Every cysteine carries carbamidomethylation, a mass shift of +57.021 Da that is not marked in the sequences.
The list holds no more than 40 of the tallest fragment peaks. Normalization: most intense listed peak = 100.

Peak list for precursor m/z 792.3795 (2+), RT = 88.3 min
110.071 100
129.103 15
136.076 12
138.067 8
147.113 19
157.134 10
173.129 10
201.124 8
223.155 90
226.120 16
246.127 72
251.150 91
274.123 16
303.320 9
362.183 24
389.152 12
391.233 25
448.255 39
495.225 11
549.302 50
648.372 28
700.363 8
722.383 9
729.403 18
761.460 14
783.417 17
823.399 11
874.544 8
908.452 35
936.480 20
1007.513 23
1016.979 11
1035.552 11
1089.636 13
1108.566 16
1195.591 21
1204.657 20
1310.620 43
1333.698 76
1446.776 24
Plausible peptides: {"CIDSTVDAETVFAR": "strong"}
Modifications: only the fixed ones; Chemical formula: C66H106N18O25S; Monoisotopic mass: 1582.7297 Da; Precursor error: +9.3 ppm; Protein: rRNA 2'-O-methyltransferase fibrillarin (NOP1, Q5A0V9); Taxon: Candida albicans; Termini: one end was not made by the enzyme; Order not shown by the fragments: C1-I2, D7-A8, E9-R14
Annotated peaks:
246.127	a2
274.123	b2
389.152	b3
722.383	y6
908.452	y8
1007.513	y9
1108.566	y10
1195.591	y11
1310.620	y12

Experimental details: The proteins underwent trypsin digestion. Dissociation method: HCD.